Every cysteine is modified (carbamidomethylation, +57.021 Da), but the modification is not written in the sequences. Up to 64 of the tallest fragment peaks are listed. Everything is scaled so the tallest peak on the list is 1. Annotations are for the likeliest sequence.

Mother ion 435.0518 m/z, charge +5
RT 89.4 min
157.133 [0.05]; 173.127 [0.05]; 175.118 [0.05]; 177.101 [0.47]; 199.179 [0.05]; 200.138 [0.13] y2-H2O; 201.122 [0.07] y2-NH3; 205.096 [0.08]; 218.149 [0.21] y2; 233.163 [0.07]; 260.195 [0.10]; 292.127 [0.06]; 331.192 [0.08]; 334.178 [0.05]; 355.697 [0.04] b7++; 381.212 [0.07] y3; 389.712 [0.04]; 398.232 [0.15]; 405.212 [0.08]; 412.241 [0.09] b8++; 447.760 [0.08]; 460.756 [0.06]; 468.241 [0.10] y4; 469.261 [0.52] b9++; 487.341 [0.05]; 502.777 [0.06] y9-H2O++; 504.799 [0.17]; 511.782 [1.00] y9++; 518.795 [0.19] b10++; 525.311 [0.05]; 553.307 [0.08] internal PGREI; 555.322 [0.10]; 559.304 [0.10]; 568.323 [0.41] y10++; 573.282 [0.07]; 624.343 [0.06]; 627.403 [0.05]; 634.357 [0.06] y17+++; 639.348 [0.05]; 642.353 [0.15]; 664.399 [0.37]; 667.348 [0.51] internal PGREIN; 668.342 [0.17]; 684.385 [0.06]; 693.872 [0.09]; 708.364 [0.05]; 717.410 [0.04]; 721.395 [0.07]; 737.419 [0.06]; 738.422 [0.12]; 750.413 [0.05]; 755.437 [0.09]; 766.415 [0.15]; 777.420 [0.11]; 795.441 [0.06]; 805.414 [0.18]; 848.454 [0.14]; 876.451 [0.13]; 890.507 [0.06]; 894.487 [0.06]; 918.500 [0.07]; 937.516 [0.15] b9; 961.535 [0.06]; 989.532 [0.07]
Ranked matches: {"AAKPGREINVIGRVIESYAK": "90%"}
Modified residues: none
Formula: C96H163N29O28
Precursor error: +0.2 ppm
Backbone bonds with an ion: 9 of 19
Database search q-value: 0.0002
Precursor neutral mass: 2170.223 Da

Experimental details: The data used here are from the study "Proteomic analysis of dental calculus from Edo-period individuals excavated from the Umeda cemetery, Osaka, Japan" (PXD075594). Calculus (<10 mg) decalcified with EDTA (Tryps-IN protocol); EDTA supernatant and washed pellet fractions digested with trypsin and Lys-C, C18 StageTip cleanup; LC-MS/MS on Orbitrap Q Exactive Plus. Conditions of this sample: organism: Homo sapiens; material: dental calculus (archaeological). Cleaved with trypsin. Spectra from Q Exactive Plus, fragmentation method HCD.